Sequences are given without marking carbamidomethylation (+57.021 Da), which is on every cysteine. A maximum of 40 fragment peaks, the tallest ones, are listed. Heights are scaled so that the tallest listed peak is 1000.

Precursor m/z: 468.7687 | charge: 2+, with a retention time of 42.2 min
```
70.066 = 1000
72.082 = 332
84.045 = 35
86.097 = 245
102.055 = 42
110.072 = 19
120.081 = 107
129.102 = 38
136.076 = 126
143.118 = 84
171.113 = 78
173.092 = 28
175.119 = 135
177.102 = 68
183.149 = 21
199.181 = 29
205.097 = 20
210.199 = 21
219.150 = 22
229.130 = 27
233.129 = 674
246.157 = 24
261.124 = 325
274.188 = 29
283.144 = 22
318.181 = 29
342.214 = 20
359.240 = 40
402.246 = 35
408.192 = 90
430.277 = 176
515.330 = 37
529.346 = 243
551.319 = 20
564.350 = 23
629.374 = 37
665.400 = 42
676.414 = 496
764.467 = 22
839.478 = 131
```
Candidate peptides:
1. PYFVALAR: 99%
PTMs: none | Formula: C46H69N11O10 | Monoisotopic mass: 935.5229 Da | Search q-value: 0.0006 | Organism: Cupriavidus necator | Peptide ends: one end was not made by the enzyme | Residues whose order the peaks leave open: none
Fragment assignments: imm. P 70.066; a2 233.129; y6 676.414; imm. V 72.082; b2 261.124; imm. L/I 86.097; y5 529.346; y4 430.277; y1 175.119; y7 839.478; imm. Y 136.076; imm. F 120.081; b3 408.192; internal VA-28 143.118; internal VA 171.113; y3 359.240; internal FVA 318.181; y2-17 229.130; y2 246.157; y3-17 342.214

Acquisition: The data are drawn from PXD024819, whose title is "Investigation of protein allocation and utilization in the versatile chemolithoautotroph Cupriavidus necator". Organism(s): Cupriavidus necator H16. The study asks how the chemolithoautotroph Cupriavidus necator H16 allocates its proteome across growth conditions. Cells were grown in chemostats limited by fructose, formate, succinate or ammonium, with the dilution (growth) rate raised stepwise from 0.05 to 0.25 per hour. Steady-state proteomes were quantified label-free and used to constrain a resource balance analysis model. Sample details: strain: H16 (DSM 428); genome: GCA_000009285.2; material: whole cells; setting: chemostat steady state; medium: minimal medium, ammonium limitation (fructose carbon source); dilution rate: 0.25 per hour. The proteins were cleaved with trypsin. The instrument in this experiment was Q Exactive HF; ions were fragmented by HCD.